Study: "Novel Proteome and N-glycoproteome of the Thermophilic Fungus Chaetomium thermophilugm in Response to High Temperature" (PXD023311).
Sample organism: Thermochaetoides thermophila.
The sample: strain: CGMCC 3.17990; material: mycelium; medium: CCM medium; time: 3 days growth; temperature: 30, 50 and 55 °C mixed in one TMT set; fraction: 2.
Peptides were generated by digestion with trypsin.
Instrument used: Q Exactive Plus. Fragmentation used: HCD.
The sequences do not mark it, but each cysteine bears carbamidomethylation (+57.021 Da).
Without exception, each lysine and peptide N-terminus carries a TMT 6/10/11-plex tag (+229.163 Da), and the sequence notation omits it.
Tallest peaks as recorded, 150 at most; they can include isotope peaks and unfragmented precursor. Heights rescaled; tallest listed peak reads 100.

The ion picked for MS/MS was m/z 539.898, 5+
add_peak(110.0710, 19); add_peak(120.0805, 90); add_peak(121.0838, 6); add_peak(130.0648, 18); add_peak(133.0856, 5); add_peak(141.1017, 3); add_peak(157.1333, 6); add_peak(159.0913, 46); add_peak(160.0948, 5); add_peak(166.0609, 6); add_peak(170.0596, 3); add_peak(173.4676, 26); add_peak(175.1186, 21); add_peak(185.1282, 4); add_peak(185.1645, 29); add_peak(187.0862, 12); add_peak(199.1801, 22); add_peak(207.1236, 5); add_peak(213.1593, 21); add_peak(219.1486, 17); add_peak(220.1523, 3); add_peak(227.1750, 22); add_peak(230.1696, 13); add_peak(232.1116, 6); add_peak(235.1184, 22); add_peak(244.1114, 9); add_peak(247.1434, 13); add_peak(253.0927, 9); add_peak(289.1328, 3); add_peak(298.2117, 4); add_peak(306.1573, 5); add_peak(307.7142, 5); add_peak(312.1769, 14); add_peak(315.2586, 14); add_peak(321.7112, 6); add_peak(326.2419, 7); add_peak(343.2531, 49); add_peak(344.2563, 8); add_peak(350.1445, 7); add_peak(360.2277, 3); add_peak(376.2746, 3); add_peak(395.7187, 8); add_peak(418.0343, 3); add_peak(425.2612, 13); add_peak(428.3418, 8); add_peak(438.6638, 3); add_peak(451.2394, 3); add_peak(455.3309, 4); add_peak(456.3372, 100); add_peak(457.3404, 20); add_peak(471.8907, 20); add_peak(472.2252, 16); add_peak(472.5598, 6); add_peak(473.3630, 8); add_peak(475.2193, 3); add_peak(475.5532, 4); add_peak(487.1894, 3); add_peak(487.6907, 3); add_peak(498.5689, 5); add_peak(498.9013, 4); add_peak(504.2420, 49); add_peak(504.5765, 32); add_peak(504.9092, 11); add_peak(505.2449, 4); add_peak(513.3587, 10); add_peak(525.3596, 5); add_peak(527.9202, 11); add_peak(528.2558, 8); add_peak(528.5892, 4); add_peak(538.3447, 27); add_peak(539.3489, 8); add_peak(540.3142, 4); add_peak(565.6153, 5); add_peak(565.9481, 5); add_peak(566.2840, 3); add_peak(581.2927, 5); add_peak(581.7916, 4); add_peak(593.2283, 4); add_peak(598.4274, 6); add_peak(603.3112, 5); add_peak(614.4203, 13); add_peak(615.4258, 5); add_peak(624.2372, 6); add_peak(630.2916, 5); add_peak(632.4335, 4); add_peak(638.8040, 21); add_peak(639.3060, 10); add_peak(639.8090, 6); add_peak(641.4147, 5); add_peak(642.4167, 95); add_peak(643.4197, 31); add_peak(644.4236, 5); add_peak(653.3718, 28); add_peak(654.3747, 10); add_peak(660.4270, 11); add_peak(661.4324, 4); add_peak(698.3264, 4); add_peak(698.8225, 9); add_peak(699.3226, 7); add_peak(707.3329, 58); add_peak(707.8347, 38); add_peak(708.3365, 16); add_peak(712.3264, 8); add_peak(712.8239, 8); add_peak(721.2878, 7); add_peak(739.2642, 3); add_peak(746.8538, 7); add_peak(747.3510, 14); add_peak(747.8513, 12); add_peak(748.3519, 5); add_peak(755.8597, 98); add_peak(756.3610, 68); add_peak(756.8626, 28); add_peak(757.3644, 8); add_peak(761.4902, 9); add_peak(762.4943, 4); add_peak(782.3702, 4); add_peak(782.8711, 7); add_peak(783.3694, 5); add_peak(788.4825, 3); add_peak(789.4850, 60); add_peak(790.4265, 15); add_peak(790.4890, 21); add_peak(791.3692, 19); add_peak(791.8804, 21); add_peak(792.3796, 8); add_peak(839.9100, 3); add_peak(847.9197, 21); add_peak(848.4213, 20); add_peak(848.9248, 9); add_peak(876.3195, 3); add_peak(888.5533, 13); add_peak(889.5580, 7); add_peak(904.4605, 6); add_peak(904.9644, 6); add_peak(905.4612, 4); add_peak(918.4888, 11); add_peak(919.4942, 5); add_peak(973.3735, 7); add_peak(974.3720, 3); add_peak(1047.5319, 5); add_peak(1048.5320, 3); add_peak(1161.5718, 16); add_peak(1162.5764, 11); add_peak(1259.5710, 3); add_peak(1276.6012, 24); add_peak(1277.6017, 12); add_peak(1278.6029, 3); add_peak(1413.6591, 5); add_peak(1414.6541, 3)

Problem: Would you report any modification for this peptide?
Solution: No modification to report.

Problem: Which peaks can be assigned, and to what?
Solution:
* 175.1186 = y1
* 312.1769 = y2
* 425.2612 = y3
* 653.3718 = y5
* 790.4265 = y6
* 395.7187 = y6++
* 918.4888 = y7
* 1047.5319 = y8
* 1161.5718 = y9
* 581.2927 = y9++
* 1276.6012 = y10
* 638.8040 = y10++
* 1413.6591 = y11
* 707.3329 = y11++
* 471.8907 = y11+++
* 755.8597 = y12++
* 504.2420 = y12+++
* 527.9202 = y13+++
* 847.9197 = y14++
* 565.6153 = y14+++
* 904.4605 = y15++
* 603.3112 = y15+++
* 343.2531 = b1
* 456.3372 = b2
* 642.4167 = b3
* 789.4850 = b4
* 888.5533 = b5
* 451.2394 = y7-NH3++
* 1259.5710 = y10-NH3
* 630.2916 = y10-NH3++
* 698.3264 = y11-H2O++
* 698.8225 = y11-NH3++
* 746.8538 = y12-H2O++
* 747.3510 = y12-NH3++
* 782.3702 = y13-H2O++
* 782.8711 = y13-NH3++
* 315.2586 = a1
* 428.3418 = a2
* 614.4203 = a3
* 761.4902 = a4
* 157.1333 = internal LA-CO
* 185.1282 = internal LA
* 185.1645 = internal VI-CO
* 199.1801 = internal IL-CO
* 207.1236 = internal PH-CO
* 213.1593 = internal VI
* 219.1486 = internal FV-CO
* 227.1750 = internal IL
* 235.1184 = internal PH
* 247.1434 = internal FV
* 253.0927 = internal HD
* 298.2117 = internal ILA
* 306.1573 = internal APH
* 326.2419 = internal VIL
* 350.1445 = internal PHD
* 360.2277 = internal FVI
* 593.2283 = internal PHDNE
* 721.2878 = internal PHDNEQ
* 110.0710 = immonium H
* 120.0805 = immonium F
* 159.0913 = immonium W
* 230.1696 = whole tag
* 121.0838 = immonium F M+1
* 160.0948 = immonium W M+1
* 220.1523 = internal FV-CO M+1
* 344.2563 = b1 M+1
* 457.3404 = b2 M+1
* 472.2252 = y11+++ M+1
* 472.5598 = y11+++ M+2
* 504.5765 = y12+++ M+1
* 504.9092 = y12+++ M+2
* 505.2449 = y12+++ M+3
* 528.2558 = y13+++ M+1
* 528.5892 = y13+++ M+2
* 565.9481 = y14+++ M+1
* 566.2840 = y14+++ M+2
* 581.7916 = y9++ M+1
* 615.4258 = a3 M+1
* 639.3060 = y10++ M+1
* 639.8090 = y10++ M+2
* 643.4197 = b3 M+1
* 644.4236 = b3 M+2
* 654.3747 = y5 M+1
* 699.3226 = y11-NH3++ M+1
* 707.8347 = y11++ M+1
* 708.3365 = y11++ M+2
* 747.8513 = y12-NH3++ M+1
* 748.3519 = y12-NH3++ M+2
* 756.3610 = y12++ M+1
* 756.8626 = y12++ M+2
* 757.3644 = y12++ M+3
* 762.4943 = a4 M+1
* 783.3694 = y13-NH3++ M+1
* 790.4890 = b4 M+1
* 848.4213 = y14++ M+1
* 848.9248 = y14++ M+2
* 889.5580 = b5 M+1
* 904.9644 = y15++ M+1
* 905.4612 = y15++ M+2
* 919.4942 = y7 M+1
* 1048.5320 = y8 M+1
* 1162.5764 = y9 M+1
* 1277.6017 = y10 M+1
* 1278.6029 = y10 M+2
* 1414.6541 = y11 M+1

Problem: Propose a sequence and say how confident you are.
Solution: IIWFVILAPHDNEQHDLLHR - confident

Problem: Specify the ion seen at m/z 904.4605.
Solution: The ion y15++ accounts for m/z 904.4605: the last 15 residues (ILAPHDNEQHDLLHR), charge 2+.